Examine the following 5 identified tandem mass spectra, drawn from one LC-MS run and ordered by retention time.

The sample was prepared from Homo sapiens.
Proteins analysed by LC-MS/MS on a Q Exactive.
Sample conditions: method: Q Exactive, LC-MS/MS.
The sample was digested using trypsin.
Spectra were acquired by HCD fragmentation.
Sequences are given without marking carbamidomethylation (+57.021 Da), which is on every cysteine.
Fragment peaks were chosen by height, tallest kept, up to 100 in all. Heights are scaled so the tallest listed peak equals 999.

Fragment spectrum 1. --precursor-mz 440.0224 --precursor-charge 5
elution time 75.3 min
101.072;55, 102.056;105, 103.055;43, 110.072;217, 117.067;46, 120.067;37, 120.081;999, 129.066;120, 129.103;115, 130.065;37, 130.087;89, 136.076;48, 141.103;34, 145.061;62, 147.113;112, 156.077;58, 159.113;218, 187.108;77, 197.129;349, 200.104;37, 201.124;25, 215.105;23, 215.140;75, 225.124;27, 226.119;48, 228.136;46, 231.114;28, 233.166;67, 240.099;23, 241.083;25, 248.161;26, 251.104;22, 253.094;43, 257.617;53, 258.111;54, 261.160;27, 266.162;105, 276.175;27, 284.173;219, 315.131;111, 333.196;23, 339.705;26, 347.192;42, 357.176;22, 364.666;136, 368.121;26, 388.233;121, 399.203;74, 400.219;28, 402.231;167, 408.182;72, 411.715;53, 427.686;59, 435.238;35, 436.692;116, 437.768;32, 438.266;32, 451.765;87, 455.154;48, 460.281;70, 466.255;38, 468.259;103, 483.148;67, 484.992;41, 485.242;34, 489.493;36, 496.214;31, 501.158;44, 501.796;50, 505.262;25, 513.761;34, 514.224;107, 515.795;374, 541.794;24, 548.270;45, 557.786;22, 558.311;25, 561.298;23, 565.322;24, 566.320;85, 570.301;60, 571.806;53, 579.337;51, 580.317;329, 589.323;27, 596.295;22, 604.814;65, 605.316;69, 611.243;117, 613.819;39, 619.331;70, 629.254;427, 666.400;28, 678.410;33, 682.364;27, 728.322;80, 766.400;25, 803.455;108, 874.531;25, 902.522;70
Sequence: EILTRAHVQEFGSVDDDHK (99%)
Labelled peaks: 147.11 = y(1); 284.17 = y(2); 399.20 = y(3); 200.10 = y(3)²⁺; 514.22 = y(4); 257.62 = y(4)²⁺; 629.25 = y(5); 315.13 = y(5)²⁺; 728.32 = y(6); 364.67 = y(6)²⁺; 408.18 = y(7)²⁺; 436.69 = y(8)²⁺; 589.32 = b(10)²⁺; 129.10 = y(1)-H2O; 130.09 = y(1)-NH3; 266.16 = y(2)-H2O; 496.21 = y(4)-H2O; 611.24 = y(5)-H2O; 427.69 = y(8)-H2O²⁺; 225.12 = b(2)-H2O; 666.40 = b(6)-H2O; 803.46 = b(7)-H2O; 402.23 = b(7)-H2O²⁺; 902.52 = b(8)-H2O; 451.77 = b(8)-H2O²⁺; 515.80 = b(9)-H2O²⁺; 580.32 = b(10)-H2O²⁺; 682.36 = b(12)-H2O²⁺; 102.06 = a(1); 215.14 = a(2); 117.07 = GS-CO internal; 145.06 = GS internal; 159.11 = SV-CO internal; 187.11 = SV internal; 215.11 = VD internal; 228.14 = VQ internal; 240.10 = QE-H2O internal; 253.09 = DH internal; 258.11 = QE internal; 357.18 = VQE internal; 368.12 = DDH internal; 466.26 = TRAH internal; 483.15 = DDDH internal; 101.07 = imm. Q; 110.07 = imm. H; 120.08 = imm. F

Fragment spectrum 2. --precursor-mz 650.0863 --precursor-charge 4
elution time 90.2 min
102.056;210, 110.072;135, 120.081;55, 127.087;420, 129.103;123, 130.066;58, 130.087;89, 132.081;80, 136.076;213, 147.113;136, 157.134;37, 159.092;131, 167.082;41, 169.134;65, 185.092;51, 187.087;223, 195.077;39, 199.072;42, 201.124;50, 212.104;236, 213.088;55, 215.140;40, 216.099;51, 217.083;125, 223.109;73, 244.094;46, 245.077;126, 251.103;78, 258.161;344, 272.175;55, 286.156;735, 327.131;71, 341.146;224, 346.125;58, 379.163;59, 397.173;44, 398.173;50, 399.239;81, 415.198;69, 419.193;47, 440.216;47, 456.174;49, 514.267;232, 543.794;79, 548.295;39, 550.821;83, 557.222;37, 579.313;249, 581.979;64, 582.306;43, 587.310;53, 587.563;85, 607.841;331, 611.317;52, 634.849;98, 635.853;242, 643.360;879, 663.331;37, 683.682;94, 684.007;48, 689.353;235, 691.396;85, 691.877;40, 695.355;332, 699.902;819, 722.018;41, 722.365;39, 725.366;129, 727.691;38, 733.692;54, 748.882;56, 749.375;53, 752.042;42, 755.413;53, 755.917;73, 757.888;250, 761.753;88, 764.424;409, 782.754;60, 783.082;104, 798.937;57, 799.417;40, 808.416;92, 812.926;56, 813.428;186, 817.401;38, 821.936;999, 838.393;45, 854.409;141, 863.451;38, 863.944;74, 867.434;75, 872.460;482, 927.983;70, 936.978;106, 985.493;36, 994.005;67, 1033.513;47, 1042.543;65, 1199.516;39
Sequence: VWLDPNETN(deam)EIANANSRQQIRK (99%)
Labelled peaks: 147.11 = y(1); 550.82 = y(9)²⁺; 607.84 = y(10)²⁺; 643.36 = y(11)²⁺; 699.90 = y(12)²⁺; 764.42 = y(13)²⁺; 821.94 = y(14)²⁺; 548.30 = y(14)³⁺; 872.46 = y(15)²⁺; 581.98 = y(15)³⁺; 936.98 = y(16)²⁺; 994.01 = y(17)²⁺; 1042.54 = y(18)²⁺; 695.36 = y(18)³⁺; 733.69 = y(19)³⁺; 286.16 = b(2); 399.24 = b(3); 514.27 = b(4); 611.32 = b(5); 725.37 = b(6); 854.41 = b(7); 1199.52 = b(10); 129.10 = y(1)-H2O; 130.09 = y(1)-NH3; 634.85 = y(11)-NH3²⁺; 691.40 = y(12)-NH3²⁺; 755.41 = y(13)-H2O²⁺; 755.92 = y(13)-NH3²⁺; 812.93 = y(14)-H2O²⁺; 813.43 = y(14)-NH3²⁺; 863.45 = y(15)-H2O²⁺; 863.94 = y(15)-NH3²⁺; 927.98 = y(16)-H2O²⁺; 985.49 = y(17)-NH3²⁺; 258.16 = a(2); 185.09 = DP-CO internal; 199.07 = TN(deam)-H2O internal; 212.10 = PN internal; 213.09 = DP internal; 216.10 = NE-CO internal; 217.08 = TN(deam) internal; 244.09 = NE internal; 245.08 = N(deam)E internal; 327.13 = DPN internal; 341.15 = PNE internal; 346.13 = ETN(deam) internal; 415.20 = WLD internal; 440.22 = LDPN internal; 456.17 = DPNE internal; 557.22 = PNETN(deam) internal; 102.06 = imm. E; 159.09 = imm. W

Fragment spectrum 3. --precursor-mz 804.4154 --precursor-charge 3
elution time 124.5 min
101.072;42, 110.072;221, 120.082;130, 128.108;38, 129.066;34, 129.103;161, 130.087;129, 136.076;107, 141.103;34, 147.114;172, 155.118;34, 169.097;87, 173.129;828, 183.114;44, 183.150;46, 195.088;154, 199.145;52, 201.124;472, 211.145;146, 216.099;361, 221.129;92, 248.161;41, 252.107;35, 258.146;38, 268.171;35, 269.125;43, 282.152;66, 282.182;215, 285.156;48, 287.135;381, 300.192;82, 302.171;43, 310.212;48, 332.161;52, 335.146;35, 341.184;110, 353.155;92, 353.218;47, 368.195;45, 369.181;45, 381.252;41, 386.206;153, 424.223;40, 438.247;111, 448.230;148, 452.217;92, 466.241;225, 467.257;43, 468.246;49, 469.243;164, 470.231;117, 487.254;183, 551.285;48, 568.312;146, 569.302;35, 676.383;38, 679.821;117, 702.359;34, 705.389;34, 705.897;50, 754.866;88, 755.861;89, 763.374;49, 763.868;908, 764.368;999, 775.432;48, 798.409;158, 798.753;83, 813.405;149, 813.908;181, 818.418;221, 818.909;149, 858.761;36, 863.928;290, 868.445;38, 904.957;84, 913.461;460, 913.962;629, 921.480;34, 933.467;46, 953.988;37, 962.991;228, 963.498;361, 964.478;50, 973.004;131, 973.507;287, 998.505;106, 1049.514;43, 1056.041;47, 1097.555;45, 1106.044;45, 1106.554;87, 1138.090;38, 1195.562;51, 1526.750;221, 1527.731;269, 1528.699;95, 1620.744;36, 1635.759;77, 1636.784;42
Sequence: TVTNAVVTVPAYFN(deam)DSQRQATK (90%)
Labelled peaks: 147.11 = y(1); 248.16 = y(2); 933.47 = y(8); 1195.56 = y(10); 679.82 = y(11)²⁺; 1526.75 = y(13); 763.87 = y(13)²⁺; 813.41 = y(14)²⁺; 863.93 = y(15)²⁺; 913.46 = y(16)²⁺; 962.99 = y(17)²⁺; 998.51 = y(18)²⁺; 1106.04 = y(20)²⁺; 201.12 = b(2); 302.17 = b(3); 487.25 = b(5); 129.10 = y(1)-H2O; 130.09 = y(1)-NH3; 754.87 = y(13)-H2O²⁺; 904.96 = y(16)-NH3²⁺; 953.99 = y(17)-H2O²⁺; 1097.56 = y(20)-NH3²⁺; 183.11 = b(2)-H2O; 469.24 = b(5)-H2O; 470.23 = b(5)-NH3; 568.31 = b(6)-H2O; 569.30 = b(6)-NH3; 173.13 = a(2); 798.41 = precursor-H2O³⁺; 141.10 = PA-CO internal; 169.10 = PA internal; 199.15 = VV internal; 216.10 = TN internal; 269.13 = TNA-H2O internal; 282.18 = VVT-H2O internal; 285.16 = NAV internal; 287.14 = TNA internal; 300.19 = VVT internal; 332.16 = PAY internal; 386.21 = VTNA internal; 101.07 = imm. Q; 120.08 = imm. F; 136.08 = imm. Y; 764.37 = y(13)²⁺ isotope; 813.91 = y(14)²⁺ isotope; 913.96 = y(16)²⁺ isotope; 963.50 = y(17)²⁺ isotope; 1106.55 = y(20)²⁺ isotope

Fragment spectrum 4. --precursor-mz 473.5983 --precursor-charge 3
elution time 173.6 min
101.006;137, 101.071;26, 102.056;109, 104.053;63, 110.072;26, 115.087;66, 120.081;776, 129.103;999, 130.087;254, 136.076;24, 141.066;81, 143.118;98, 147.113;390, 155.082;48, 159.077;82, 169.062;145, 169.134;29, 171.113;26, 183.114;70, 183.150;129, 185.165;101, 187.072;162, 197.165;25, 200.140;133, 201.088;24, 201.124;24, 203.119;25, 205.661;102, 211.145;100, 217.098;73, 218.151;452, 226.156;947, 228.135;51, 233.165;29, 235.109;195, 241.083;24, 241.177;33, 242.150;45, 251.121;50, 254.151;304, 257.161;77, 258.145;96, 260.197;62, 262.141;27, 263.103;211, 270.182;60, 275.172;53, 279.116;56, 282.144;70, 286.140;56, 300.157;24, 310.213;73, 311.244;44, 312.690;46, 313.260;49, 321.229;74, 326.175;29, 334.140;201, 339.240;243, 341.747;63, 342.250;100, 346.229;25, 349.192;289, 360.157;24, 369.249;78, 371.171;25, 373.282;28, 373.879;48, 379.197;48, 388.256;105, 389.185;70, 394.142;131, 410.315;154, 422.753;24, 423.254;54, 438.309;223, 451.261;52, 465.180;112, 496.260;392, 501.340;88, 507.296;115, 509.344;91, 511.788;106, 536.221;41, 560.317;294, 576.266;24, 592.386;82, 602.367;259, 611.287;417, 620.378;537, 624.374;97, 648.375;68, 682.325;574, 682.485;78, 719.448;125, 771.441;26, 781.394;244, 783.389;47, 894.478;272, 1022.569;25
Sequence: EGIPKLVADFMAK (99%)
Labelled peaks: 147.11 = y(1); 218.15 = y(2); 349.19 = y(3); 496.26 = y(4); 611.29 = y(5); 682.33 = y(6); 781.39 = y(7); 894.48 = y(8); 1022.57 = y(9); 511.79 = y(9)²⁺; 560.32 = y(10)²⁺; 373.88 = y(10)³⁺; 187.07 = b(2); 300.16 = b(3); 129.10 = y(1)-H2O; 130.09 = y(1)-NH3; 200.14 = y(2)-H2O; 201.12 = y(2)-NH3; 169.06 = b(2)-H2O; 282.14 = b(3)-H2O; 379.20 = b(4)-H2O; 507.30 = b(5)-H2O; 254.15 = b(5)-H2O²⁺; 620.38 = b(6)-H2O; 719.45 = b(7)-H2O; 102.06 = a(1); 159.08 = a(2); 143.12 = GI-CO internal; 171.11 = GI internal; 183.15 = IP-CO internal; 211.15 = IP internal; 226.16 = PK internal; 235.11 = DF-CO internal; 251.12 = FM-CO internal; 263.10 = DF internal; 279.12 = FM internal; 286.14 = VAD internal; 334.14 = ADF internal; 339.24 = IPK internal; 394.14 = DFM internal; 438.31 = PKLV internal; 465.18 = ADFM internal; 509.34 = PKLVA internal; 624.37 = PKLVAD internal; 104.05 = imm. M; 120.08 = imm. F

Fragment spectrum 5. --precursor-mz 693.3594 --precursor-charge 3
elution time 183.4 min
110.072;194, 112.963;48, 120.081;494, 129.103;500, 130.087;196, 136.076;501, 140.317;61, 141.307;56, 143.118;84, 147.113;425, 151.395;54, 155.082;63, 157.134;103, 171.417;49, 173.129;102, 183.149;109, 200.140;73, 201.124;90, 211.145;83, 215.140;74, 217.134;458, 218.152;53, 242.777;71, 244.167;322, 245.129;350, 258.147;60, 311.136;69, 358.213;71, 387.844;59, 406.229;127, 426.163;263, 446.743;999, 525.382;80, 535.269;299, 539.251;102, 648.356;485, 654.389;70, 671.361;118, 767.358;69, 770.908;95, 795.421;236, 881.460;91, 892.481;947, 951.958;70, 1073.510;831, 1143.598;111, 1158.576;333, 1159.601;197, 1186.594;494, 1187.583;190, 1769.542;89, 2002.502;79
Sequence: (pyro)-QAQDLARSYGIPFIETSAK (99%)
Labelled peaks: 147.11 = y(1); 218.15 = y(2); 406.23 = y(4); 535.27 = y(5); 648.36 = y(6); 795.42 = y(7); 892.48 = y(8); 446.74 = y(8)²⁺; 311.14 = b(3); 426.16 = b(4); 539.25 = b(5); 1073.51 = b(10); 1186.59 = b(11); 129.10 = y(1)-H2O; 130.09 = y(1)-NH3; 200.14 = y(2)-H2O; 201.12 = y(2)-NH3; 155.08 = a(2); 183.15 = IP-CO internal; 211.15 = IP internal; 217.13 = PF-CO internal; 245.13 = PF internal; 358.21 = IPF internal; 120.08 = imm. F; 136.08 = imm. Y